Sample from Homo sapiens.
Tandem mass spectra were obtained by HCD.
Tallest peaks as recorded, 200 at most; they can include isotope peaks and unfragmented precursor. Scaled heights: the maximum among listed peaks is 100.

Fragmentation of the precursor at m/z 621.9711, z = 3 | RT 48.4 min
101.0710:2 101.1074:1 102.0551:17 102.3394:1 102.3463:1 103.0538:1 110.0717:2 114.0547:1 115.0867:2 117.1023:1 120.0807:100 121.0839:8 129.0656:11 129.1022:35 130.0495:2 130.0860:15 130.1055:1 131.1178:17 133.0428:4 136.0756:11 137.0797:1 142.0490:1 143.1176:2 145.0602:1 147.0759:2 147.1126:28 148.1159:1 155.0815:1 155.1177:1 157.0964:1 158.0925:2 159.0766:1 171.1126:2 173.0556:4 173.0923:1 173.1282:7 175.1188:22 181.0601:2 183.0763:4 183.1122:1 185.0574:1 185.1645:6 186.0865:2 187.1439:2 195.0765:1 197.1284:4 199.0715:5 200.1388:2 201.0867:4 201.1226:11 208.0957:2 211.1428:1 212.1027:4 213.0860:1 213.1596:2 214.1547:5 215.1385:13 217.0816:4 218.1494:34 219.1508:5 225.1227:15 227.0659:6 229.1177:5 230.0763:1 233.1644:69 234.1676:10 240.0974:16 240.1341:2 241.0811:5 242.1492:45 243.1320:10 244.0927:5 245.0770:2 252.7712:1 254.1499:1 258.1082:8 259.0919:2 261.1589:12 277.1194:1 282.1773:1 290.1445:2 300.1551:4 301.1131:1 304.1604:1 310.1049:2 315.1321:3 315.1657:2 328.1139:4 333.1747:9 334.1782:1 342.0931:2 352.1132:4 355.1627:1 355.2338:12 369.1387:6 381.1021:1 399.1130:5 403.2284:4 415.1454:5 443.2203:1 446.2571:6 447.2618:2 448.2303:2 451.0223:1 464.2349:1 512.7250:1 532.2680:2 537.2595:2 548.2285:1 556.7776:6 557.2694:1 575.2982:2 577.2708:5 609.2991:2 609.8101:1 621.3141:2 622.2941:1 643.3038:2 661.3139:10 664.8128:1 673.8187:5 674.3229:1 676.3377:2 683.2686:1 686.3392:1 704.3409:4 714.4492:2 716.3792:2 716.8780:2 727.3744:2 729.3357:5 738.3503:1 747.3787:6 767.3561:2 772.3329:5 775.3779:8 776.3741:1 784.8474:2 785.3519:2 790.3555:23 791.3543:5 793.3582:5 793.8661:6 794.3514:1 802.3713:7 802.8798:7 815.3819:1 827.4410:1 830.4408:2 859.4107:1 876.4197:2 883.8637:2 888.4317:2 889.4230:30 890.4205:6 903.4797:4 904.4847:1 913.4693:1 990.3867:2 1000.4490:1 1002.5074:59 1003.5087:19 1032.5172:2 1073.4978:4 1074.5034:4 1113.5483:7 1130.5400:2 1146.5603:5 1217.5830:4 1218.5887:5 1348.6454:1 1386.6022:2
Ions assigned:
120.0807 → immonium F
233.1644 → a2
129.1022 → y1-H2O
218.1494 → y2
147.1126 → y1
102.0551 → immonium E
130.0860 → y1-NH3
261.1589 → b2
201.1226 → y2-NH3
234.1676 → a2 M+1
333.1747 → y3
775.3779 → y7
121.0839 → immonium F M+1
802.8798 → y14 2+ M+1
802.3713 → y14 2+
446.2571 → y4
793.8661 → y14-NH3 2+
1146.5603 → y10
793.3582 → y14-H2O 2+
729.3357 → y13-NH3 2+
219.1508 → y2 M+1
1218.5887 → y11 M+1
673.8187 → y12 2+
704.3409 → y6
1217.5830 → y11
300.1551 → IDA internal
903.4797 → y8
101.0710 → immonium Q
315.1657 → y3-H2O
609.2991 → y11 2+
575.2982 → y5
1032.5172 → y9
447.2618 → y4 M+1
200.1388 → y2-H2O
130.1055 → y1-H2O M+1
686.3392 → y6-H2O
148.1159 → y1 M+1
443.2203 → ANEK internal
859.4107 → b15 2+
776.3741 → y7 M+1
101.1074 → immonium K
674.3229 → y12 2+ M+1
904.4847 → y8 M+1
334.1782 → y3 M+1
664.8128 → y12-H2O 2+
ID: FIEQEANEKAEEIDAK
Reliability: confident, 99%
Modified residues: none; Chemical formula: C80H126N20O31; Monoisotopic mass: 1862.8898 Da; Measured neutral mass: 1862.891 Da; Residues the ladder does not order: F1-I2, E3-Q4